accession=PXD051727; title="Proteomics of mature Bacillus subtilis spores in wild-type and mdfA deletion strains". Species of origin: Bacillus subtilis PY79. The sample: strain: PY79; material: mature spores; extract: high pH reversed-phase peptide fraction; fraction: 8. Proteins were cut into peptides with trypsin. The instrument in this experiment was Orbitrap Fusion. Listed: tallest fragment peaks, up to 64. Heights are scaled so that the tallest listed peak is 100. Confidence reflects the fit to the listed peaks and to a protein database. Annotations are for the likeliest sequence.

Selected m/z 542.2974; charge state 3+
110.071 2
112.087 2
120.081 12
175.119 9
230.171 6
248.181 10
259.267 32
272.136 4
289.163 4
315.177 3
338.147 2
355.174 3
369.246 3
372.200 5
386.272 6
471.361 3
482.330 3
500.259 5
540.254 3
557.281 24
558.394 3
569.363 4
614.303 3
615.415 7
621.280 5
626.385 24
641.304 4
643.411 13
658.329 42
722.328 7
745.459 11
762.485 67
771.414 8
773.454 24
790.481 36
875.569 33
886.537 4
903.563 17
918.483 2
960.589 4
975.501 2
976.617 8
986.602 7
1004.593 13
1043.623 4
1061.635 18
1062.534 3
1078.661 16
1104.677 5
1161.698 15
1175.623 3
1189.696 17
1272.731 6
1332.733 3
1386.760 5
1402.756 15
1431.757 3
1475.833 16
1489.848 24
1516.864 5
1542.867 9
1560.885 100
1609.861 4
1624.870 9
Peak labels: 112.087 is imm R-NH3, 120.081 is imm F, 175.119 is y(1)+, 230.171 is tag ion, 272.136 is y(2)-NH3+, 289.163 is y(2)+, 372.200 is y(3)-CH4SO+, 386.272 is b(1)+, 471.361 is a(2)+, 482.330 is b(2)-NH3+, 500.259 is y(4)-CH4SO+, 557.281 is y(5)-CH4SO+, 558.394 is a(3)+, 569.363 is b(3)-NH3+, 615.415 is a(4)+, 621.280 is y(5)+, 626.385 is b(4)-NH3+, 643.411 is b(4)+, 658.329 is y(6)-CH4SO+, 722.328 is y(6)+, 762.485 is a(5)+, 771.414 is y(7)-CH4SO+, 773.454 is b(5)-NH3+, 790.481 is b(5)+, 875.569 is a(6)+, 886.537 is b(6)-NH3+, 903.563 is b(6)+, 918.483 is y(8)-CH4SO+, 975.501 is y(9)-CH4SO+, 986.602 is b(7)-H2O+, 1043.623 is b(8)-H2O+, 1061.635 is b(8)+, 1062.534 is y(10)-CH4SO+, 1161.698 is a(9)+, 1175.623 is y(11)-CH4SO+, 1189.696 is b(9)+, 1272.731 is b(10)-CH4SO+
Matches:
1. [+229.1629]-RISGFITGQM[+15.9949]NR (high)
Mods: a TMT 6/10/11-plex tag on the N-terminus and oxidation on M10
Share of listed intensity explained: 59%
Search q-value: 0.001
Source protein: Uncharacterized protein YhcM (yhcM, P54597)
Position in protein: 32-43
Stretches of unproven order: I2-G4